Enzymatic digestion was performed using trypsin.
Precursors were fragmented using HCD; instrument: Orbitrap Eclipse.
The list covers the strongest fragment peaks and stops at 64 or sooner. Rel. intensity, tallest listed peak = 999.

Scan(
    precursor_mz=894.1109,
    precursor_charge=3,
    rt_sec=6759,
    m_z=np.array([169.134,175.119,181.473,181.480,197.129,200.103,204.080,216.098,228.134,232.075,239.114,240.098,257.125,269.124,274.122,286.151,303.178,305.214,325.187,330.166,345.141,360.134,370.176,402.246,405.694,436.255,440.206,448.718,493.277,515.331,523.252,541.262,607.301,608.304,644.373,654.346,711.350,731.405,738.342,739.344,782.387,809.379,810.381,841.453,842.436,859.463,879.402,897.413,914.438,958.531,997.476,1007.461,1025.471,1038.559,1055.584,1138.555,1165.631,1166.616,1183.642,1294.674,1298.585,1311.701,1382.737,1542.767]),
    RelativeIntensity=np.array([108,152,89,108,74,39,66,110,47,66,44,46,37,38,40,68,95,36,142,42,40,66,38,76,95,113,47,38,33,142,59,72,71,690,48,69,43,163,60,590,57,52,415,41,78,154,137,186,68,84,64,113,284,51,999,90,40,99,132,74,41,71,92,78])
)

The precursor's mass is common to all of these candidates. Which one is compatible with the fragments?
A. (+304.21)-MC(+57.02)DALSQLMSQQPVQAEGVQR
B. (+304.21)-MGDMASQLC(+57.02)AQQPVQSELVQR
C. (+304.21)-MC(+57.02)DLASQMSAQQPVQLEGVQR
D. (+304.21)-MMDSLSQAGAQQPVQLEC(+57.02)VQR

Which one? B, (+304.21)-MGDMASQLC(+57.02)AQQPVQSELVQR.

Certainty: secure
Assigned peaks: 1055.584 = y9; 608.304 = b3; 739.344 = b4; 810.381 = b5; 1025.471 = b7; 897.413 = b6; 731.405 = y6; 859.463 = y7; 175.119 = y1; 325.187 = internal QPV; 515.331 = y4; 879.402 = b6-H2O; 1183.642 = y10; 1007.461 = b7-H2O; 436.255 = b1; 216.098 = internal SQ; 169.134 = internal PV-CO; 1166.616 = y10-NH3; 303.178 = y2; 1382.737 = y12; 1138.555 = b8; 958.531 = y8; 842.436 = y7-NH3; 1542.767 = y13; 402.246 = y3; 197.129 = internal PV; 1294.674 = y11-NH3; 541.262 = internal PVQSE; 1311.701 = y11; 654.346 = internal PVQSEL; 286.151 = y2-NH3; 204.080 = internal C(+57.02)A-CO; 232.075 = internal C(+57.02)A; 360.134 = internal C(+57.02)AQ; 997.476 = a7; 782.387 = a5; 1038.559 = y9-NH3; 644.373 = y5; 228.134 = internal VQ; 711.350 = a4; 330.166 = internal SEL; 841.453 = y7-H2O; 1298.585 = b9; 274.122 = internal LC(+57.02); 1165.631 = y10-H2O; 345.141 = internal QSE; 200.103 = internal AQ; 257.125 = internal QQ; 305.214 = tag ion; 493.277 = b2